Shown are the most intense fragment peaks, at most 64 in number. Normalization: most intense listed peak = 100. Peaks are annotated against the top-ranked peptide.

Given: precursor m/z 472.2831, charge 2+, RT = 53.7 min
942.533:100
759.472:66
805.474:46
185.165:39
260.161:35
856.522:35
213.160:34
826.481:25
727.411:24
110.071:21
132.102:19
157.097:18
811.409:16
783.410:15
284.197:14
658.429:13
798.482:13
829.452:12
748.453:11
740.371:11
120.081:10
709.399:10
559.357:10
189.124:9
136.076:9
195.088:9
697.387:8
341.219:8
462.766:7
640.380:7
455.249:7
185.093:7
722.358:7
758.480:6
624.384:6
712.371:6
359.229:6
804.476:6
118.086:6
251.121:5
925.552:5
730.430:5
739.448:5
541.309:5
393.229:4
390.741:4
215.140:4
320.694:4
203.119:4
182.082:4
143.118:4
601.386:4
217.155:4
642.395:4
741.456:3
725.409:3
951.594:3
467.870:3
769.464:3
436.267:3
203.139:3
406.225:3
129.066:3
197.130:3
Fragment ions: [(118.086, "y1"), (157.097, "a2"), (185.093, "b2"), (217.155, "y2"), (320.694, "b6^2"), (541.309, "b5"), (559.357, "y5"), (640.380, "b6"), (658.429, "y6"), (709.399, "b7-H2O"), (727.411, "b7"), (741.456, "y7-H2O"), (759.472, "y7"), (798.482, "a8"), (826.481, "b8"), (856.522, "y8")]
ID: SPTVRVSVV
How sure: high
Chemical formula: C41H74N12O13; Calculated monoisotopic mass: 942.5498 Da; Bond coverage: 8 of 8; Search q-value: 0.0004; Source protein: Collagen alpha-3(VI) chain (COL6A3, P12111); Organism: Homo sapiens; Observed mass: 942.552 Da

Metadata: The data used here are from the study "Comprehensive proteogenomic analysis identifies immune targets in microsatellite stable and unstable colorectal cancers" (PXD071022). The sample was sourced from Homo sapiens. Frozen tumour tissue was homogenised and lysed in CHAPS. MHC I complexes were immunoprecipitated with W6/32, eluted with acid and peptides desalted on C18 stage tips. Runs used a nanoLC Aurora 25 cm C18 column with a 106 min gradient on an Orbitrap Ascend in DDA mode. The sample: material: primary tumor tissue (colon); clinical group: colorectal adenocarcinoma; extract: HLA class I peptides (W6/32 immunoprecipitation). Sample preparation did not include digestion with a protease. MS used: Orbitrap Ascend.